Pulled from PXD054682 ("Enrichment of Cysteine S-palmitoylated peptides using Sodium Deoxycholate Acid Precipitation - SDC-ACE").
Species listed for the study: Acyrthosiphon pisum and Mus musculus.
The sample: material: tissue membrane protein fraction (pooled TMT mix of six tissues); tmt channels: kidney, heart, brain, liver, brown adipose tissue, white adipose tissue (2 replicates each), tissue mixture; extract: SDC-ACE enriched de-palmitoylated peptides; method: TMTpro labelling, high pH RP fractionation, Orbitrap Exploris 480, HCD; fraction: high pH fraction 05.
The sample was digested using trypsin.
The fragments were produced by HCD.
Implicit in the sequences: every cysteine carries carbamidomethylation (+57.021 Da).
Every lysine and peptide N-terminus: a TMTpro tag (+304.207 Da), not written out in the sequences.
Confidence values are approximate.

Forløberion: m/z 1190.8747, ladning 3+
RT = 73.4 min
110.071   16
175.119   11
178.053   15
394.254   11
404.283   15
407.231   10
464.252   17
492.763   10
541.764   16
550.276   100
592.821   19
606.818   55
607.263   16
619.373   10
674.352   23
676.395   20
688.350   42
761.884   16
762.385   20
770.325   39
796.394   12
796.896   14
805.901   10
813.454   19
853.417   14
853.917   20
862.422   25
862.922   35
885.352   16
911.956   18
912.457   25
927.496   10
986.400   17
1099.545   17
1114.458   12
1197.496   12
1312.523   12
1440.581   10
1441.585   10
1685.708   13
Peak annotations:
Imm-H 110.071
y1 175.119
b1 404.283
b5++ 407.231
b6++ 464.252
b7++ 492.763
b8-NH3++ 541.764
b8++ 550.276
b9++ 606.818
y5 607.263
b3 619.373
b4 676.395
b10++ 688.350
b11++ 761.884
b11++ isotope 762.385
y6 770.325
b12-H2O++ 796.394
b12-H2O++ isotope 796.896
b5 813.454
b13-H2O++ 853.417
b13-NH3++ 853.917
b13++ 862.422
b13++ isotope 862.922
y7 885.352
b14++ 911.956
b14++ isotope 912.457
b6 927.496
y8 986.400
b8 1099.545
y9 1114.458
Sequence: VSQGHNGDLYFSNVM[Oxidation]LQDMQTDYSCNAR (0.50); alternatively VSQGHNGDLYFSNVMLQDM[Oxidation]QTDYSCNAR (0.45)
Too few site-determining ions to place the modification firmly.
Protein match: Neurofascin (Nfasc, Q810U3)
Residues: 189-216
Precursor neutral mass: 3569.602 Da